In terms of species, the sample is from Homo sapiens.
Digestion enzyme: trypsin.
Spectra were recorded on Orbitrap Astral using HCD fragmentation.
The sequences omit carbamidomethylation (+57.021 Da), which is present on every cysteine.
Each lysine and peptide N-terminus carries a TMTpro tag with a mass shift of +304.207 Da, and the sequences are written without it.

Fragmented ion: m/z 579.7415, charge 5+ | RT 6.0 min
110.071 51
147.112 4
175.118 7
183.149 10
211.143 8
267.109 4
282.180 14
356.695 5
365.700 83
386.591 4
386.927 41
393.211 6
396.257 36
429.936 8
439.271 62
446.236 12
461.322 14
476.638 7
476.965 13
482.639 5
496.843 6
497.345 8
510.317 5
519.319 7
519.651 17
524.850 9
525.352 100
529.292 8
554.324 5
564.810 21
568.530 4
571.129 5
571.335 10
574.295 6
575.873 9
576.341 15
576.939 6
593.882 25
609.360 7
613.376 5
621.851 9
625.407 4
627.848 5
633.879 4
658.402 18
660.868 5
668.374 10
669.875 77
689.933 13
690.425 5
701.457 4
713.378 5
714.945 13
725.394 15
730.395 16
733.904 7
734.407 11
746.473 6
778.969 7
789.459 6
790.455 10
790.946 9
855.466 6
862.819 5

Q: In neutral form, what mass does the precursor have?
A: 2893.671 Da, which is the difference m/z − 1.00728 multiplied by 5.

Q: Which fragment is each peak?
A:
175.118: y1 +R
446.236: y4 +PSS
730.395: y6 +QR
365.700: y6^2
529.292: y9^2 +IVD
564.810: y10^2 +A
669.875: y12^2 +PL
733.904: y13^2 +Q
790.455: y14^2 +L
461.322: b3^2 +KLA
496.843: b4^2 +A
525.352: b5^2 +G
593.882: b6^2 +H
396.257: b6^3
658.402: b7^2 +E
439.271: b7^3
714.945: b8^2 +L
476.965: b8^3
778.969: b9^2 +Q
519.651: b9^3
613.376: b12^3 +PLA
356.695: y6-18^2
660.868: y12-18^2
725.394: y13-17^2
576.341: parent-17^5
183.149: int PL-28
211.143: int PL
267.109: int HE
282.180: int PLA
609.360: int PLAIVD
110.071: immonium H
497.345: b4^2 isotope
734.407: y13^2 isotope

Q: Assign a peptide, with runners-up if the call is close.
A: KLAAGHELQPLAIVDQRPSSR [99%]

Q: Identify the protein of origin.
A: Gap junction alpha-1 protein (GJA1, P17302), residues 346 to 366.

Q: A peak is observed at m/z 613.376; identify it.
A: m/z 613.376 is assigned as b12^3, that is, the first 12 residues (KLAAGHELQPLA), charge 3+.